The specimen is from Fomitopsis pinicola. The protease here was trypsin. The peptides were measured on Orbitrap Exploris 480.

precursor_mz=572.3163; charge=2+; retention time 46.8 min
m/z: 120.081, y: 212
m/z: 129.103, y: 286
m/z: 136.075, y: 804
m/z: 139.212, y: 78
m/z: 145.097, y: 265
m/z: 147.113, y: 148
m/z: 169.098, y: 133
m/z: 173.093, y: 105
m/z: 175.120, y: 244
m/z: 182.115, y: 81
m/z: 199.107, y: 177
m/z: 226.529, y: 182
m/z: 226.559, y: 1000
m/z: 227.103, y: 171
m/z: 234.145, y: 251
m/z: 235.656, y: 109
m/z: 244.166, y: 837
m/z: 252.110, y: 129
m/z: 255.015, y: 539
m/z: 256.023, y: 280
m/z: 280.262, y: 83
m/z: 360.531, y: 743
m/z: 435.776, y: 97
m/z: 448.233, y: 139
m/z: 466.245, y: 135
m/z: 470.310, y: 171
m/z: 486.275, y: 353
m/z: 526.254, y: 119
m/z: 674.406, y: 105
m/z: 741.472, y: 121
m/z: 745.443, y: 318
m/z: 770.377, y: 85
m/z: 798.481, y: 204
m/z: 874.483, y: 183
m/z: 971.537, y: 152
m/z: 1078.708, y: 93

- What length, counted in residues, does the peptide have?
  The peptide has 11 residues.

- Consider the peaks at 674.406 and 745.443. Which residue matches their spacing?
  The match is alanine (A): gap 71.037, residue mass 71.037.

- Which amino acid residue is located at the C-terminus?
  Lysine (K)

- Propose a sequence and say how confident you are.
  TAPEAIDLVSK
Est. probability: 99%

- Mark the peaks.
  y1-18 at 129.103 | a2 at 145.097 | y1 at 147.113 | b2 at 173.093 | y2 at 234.145 | y9^2+ at 486.275 | internal PEAID at 526.254 | y6 at 674.406 | y7 at 745.443 | y8 at 874.483 | y9 at 971.537

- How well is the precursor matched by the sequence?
  Calculated m/z 572.3164 implies an error of -0.2 ppm.

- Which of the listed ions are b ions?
  b2.

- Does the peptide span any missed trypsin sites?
  No.